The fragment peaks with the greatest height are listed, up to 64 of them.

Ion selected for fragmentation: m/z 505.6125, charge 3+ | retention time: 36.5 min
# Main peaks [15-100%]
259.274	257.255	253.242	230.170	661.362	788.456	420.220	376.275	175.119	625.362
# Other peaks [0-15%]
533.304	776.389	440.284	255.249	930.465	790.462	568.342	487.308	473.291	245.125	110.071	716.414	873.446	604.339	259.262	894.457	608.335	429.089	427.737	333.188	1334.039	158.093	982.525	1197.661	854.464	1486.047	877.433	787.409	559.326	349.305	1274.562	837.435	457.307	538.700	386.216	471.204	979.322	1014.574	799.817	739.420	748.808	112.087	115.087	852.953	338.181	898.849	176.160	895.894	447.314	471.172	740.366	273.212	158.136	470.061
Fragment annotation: 175.119 -> y(1) | 333.188 -> y(3) | 420.220 -> y(4) | 533.304 -> y(5) | 604.339 -> y(6) | 661.362 -> y(7) | 776.389 -> y(8) | 873.446 -> y(9) | 930.465 -> y(10) | 457.307 -> b(2) | 854.464 -> b(6) | 427.737 -> b(6)++ | 982.525 -> b(8) | 158.093 -> y(1)-NH3 | 245.125 -> y(2)-NH3 | 440.284 -> b(2)-NH3 | 568.342 -> b(3)-NH3 | 625.362 -> b(4)-NH3 | 837.435 -> b(6)-NH3 | 894.457 -> b(7)-NH3 | 112.087 -> imm R-NH3 | 230.170 -> tag ion
Hits:
  (tmt)-RAQGPDGALSASR: near certain
Precursor error: -0.5 ppm; Intensity explained: 35%; Bonds covered: 10 of 12; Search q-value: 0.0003; Organism: Mytilus galloprovincialis; Observed mass: 1513.816 Da

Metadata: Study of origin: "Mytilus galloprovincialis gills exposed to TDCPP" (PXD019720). The sample was prepared from Mytilus galloprovincialis. The sample: run type: fraction series; material: gills; mixed conditions: control, solvent control (acetone) and TDCPP 10 µg/L at 7 and 28 days; extract: high pH reversed-phase peptide fraction; fraction: fraction 4. Proteins were subjected to digestion with trypsin. Measured on LTQ Orbitrap Elite.